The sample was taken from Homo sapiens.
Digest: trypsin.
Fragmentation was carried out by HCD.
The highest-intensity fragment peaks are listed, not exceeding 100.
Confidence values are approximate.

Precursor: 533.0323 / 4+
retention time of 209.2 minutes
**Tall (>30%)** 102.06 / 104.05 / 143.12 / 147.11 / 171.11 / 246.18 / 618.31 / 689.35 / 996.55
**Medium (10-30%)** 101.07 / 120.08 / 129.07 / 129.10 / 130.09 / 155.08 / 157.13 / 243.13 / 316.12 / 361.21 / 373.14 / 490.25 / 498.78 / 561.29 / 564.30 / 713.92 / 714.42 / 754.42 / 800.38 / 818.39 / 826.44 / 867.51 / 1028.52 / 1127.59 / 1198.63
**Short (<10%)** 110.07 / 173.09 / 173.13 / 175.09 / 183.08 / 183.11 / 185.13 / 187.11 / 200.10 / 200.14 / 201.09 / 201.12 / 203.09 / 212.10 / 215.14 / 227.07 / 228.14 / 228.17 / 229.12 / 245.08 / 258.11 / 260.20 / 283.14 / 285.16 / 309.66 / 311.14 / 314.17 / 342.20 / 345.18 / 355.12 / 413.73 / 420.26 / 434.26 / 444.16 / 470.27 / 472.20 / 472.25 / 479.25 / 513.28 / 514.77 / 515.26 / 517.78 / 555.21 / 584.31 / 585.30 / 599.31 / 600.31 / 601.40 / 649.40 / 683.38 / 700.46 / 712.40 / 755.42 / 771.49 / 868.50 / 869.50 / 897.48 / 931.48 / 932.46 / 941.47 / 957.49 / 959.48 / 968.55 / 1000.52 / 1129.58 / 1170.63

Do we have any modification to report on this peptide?
The answer is no.

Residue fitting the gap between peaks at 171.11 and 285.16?
The interval measures 114.05 and matches asparagine (N), residue mass 114.04.

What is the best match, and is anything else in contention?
{"AVNLERALEMAIEAGAEDVK": "almost certain"}

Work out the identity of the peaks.
101.07	int AG-CO
102.06	Imm-E
104.05	Imm-M
129.07	int AG
129.10	y_1-H2O
130.09	y_1-NH3
143.12	a_2
147.11	y_1
157.13	int AL-CO
171.11	b_2
173.09	int EA-CO
175.09	int MA-CO
183.08	int EA-H2O
185.13	int AL
200.10	int AGA
200.14	int NL-CO
201.09	int EA
203.09	int MA
215.14	int LE-CO
227.07	int ED-H2O
228.14	int NL
228.17	y_2-H2O
243.13	int LE
245.08	int ED
246.18	y_2
258.11	int EAG
285.16	b_3
309.66	y_6++
314.17	int ALE
316.12	int AED
345.18	y_7++
361.21	y_3
373.14	int GAED
434.26	b_8++
470.27	int LERA
490.25	y_4
498.78	b_9++
513.28	int NLER
561.29	y_5
564.30	b_10++
618.31	y_6
683.38	b_6
689.35	y_7
754.42	b_7
800.38	y_8-H2O
818.39	y_8
867.51	b_8
931.48	y_9
996.55	b_9
1127.59	b_10
1198.63	b_11

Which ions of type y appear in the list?
y1, y2, y3, y4, y5, y6, y7, y8 and y9.

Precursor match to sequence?
The m/z should be 533.0281 in theory, so the error is +7.8 ppm.